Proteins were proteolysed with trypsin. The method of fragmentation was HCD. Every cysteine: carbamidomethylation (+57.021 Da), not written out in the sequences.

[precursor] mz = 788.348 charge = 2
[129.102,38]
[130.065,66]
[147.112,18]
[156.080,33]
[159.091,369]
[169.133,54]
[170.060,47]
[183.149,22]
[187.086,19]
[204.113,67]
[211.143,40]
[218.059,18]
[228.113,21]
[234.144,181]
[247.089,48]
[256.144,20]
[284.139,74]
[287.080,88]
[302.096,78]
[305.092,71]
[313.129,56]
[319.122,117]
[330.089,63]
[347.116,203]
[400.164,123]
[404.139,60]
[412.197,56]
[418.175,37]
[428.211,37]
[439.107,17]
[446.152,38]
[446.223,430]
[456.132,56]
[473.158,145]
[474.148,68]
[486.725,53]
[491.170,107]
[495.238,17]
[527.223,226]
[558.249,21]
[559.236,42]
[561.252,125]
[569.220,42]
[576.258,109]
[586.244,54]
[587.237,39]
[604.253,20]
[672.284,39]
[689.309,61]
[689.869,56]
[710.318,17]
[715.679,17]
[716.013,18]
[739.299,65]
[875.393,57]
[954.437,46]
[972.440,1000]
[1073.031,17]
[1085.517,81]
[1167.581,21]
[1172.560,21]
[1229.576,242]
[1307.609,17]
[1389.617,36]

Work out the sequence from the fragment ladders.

Precursor at m/z 788.348 and 2+, hence neutral mass 1574.681 Da.

y series, read from the C-terminus, beginning at water plus a proton (19.018):
y1 147.112: +128.094 = K
y2 234.144: +87.032 = S
y4 446.223: +212.079 = tentatively D + P, order unknown
y5 561.252: +115.029 = D
y6 689.309: +128.057 = Q
y7 875.393: +186.084 = W
y8 972.440: +97.047 = P
y9 1085.517: +113.077 = L/I
y10 1172.560: +87.043 = S
y11 1229.576: +57.016 = G
y12 1389.617: +160.041 = C(+57.02)
Step from the last y ion to MH+: 186.07 = W

b series, read from the N-terminus, beginning at a proton (1.007):
b2 347.116: +346.109 = tentatively C(+57.02) + W, order unknown
b3 404.139: +57.023 = G
b4 491.170: +87.031 = S
b5 604.253: +113.083 = L/I

These steps get as far as WCGSLPWQD[gap 212.079]SK, leaving the gaps open. Read L as L or I.

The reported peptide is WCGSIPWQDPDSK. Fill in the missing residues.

Gap 212.079 -> PD (212.080)
Total: 1574.682 Da calculated, 1574.681 Da from the precursor.

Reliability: 0.99
What each peak is: 147.112 = y1, 234.144 = y2, 446.223 = y4, 561.252 = y5, 689.309 = y6, 875.393 = y7, 972.440 = y8, 486.725 = y8++, 1085.517 = y9, 1172.560 = y10, 1229.576 = y11, 1389.617 = y12, 347.116 = b2, 404.139 = b3, 491.170 = b4, 604.253 = b5, 129.102 = y1-H2O, 428.211 = y4-H2O, 672.284 = y6-NH3, 954.437 = y8-H2O, 473.158 = b4-H2O, 586.244 = b5-H2O, 319.122 = a2, 576.258 = a5, 183.149 = IP-CO internal, 211.143 = IP internal, 218.059 = CG internal, 256.144 = PW-CO internal, 284.139 = PW internal, 287.080 = CGS-H2O internal, 305.092 = CGS internal, 412.197 = PWQ internal, 418.175 = CGSI internal, 527.223 = PWQD internal, 739.299 = PWQDPD internal, 159.091 = imm(W)